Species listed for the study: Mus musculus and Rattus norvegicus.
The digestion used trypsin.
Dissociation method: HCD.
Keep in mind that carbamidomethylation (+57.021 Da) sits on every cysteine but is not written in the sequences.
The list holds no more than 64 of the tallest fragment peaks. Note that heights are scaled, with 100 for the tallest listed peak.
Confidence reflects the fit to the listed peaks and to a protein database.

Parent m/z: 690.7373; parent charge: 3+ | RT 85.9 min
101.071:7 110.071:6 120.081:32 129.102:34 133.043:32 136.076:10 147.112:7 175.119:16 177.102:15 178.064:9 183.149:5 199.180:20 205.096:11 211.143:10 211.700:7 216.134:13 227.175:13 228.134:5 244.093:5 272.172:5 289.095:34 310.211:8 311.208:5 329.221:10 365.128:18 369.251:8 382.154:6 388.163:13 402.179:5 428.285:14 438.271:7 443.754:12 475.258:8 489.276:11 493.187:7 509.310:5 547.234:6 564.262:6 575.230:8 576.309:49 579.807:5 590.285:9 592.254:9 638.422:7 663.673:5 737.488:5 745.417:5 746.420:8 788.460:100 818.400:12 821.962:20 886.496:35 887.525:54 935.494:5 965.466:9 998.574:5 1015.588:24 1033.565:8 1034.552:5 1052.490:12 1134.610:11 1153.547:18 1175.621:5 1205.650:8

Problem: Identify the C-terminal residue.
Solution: K, lysine.

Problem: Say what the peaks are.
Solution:
* 886.496 = y8
* 129.102 = y1-H2O
* 120.081 = immonium F
* 821.962 = y15²⁺
* 428.285 = b4
* 216.134 = b2
* 443.754 = y8²⁺
* 1134.610 = y10
* 329.221 = b3
* 1205.650 = y11
* 1033.565 = y9
* 310.211 = internal-LVP
* 369.251 = b7²⁺
* 147.112 = y1
* 638.422 = b6
* 101.071 = immonium Q
* 438.271 = internal-PLVQ
* 311.208 = b3-H2O
* 737.488 = b7
* 509.310 = internal-PLVQA
* 1034.552 = y9 M+1

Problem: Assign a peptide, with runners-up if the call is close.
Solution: SKLVPLVQATFPENAVTKK
Confidence: almost certain, 99%

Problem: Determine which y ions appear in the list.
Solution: y1, y8, y9, y10, y11 and y15.

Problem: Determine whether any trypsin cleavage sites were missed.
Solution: The number of missed sites is 2: after K2 and K18.